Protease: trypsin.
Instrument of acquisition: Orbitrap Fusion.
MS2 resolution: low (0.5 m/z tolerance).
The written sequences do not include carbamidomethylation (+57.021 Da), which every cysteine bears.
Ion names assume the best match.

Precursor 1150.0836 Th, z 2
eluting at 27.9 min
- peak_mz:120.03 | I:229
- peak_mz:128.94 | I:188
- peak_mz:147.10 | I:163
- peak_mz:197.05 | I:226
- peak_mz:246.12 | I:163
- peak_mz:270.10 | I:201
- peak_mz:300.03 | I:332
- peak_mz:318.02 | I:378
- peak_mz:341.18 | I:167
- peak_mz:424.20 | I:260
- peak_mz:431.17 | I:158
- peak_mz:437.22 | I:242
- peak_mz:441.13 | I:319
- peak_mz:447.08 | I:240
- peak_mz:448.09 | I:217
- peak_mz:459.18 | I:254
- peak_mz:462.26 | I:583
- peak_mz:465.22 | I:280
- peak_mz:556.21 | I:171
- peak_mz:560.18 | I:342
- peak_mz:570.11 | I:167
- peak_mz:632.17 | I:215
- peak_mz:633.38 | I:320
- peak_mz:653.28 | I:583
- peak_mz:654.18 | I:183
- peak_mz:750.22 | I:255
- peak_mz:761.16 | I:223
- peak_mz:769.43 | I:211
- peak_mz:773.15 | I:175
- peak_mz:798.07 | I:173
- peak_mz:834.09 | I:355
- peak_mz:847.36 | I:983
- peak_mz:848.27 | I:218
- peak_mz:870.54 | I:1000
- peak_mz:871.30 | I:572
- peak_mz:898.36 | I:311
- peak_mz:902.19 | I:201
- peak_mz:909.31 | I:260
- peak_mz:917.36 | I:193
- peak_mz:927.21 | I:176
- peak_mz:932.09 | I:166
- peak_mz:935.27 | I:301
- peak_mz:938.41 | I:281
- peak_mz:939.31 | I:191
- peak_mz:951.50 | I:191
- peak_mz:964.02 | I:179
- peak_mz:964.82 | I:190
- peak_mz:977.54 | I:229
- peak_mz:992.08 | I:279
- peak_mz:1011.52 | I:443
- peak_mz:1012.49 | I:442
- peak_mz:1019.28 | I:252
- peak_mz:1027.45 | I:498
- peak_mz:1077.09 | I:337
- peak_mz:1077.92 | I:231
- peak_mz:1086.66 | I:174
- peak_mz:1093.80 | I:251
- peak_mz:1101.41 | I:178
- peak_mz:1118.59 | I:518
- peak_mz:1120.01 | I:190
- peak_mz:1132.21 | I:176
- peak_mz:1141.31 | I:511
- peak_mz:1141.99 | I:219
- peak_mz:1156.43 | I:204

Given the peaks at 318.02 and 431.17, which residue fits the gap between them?
Gap: 113.15 | Match: leucine or isoleucine (L/I) | Residue mass: 113.08

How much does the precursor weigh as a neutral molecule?
Taking the proton mass 1.00728 off the m/z and then multiplying by 2 gives 2298.153 Da.

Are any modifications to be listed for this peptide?
None to report.

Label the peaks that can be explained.
147.10 [y1 +K], 246.12 [y2 +V], 462.26 [y4 +SE], 632.17 [y6 +GL], 898.36 [y8 +HE], 1011.52 [y9 +L], 870.54 [y15 2+], 935.27 [y16 2+ +E], 318.02 [b3 +TSE], 431.17 [b4 +L], 560.18 [b5 +E], 1027.45 [b18 2+], 1077.09 [b19 2+ +V], 128.94 [y1-H2O], 300.03 [b3-H2O], 1141.31 [parent-H2O 2+], 120.03 [imm(F)]

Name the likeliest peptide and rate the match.
  TSELEPFSHFILHEGLSEVK: 99%

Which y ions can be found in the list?
y1, y2, y4, y6, y8, y9, y15 and y16.

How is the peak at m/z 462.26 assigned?
Ion y4 is the peak at m/z 462.26: the last 4 residues (SEVK), charge 1+.

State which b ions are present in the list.
b3, b4, b5, b18 and b19.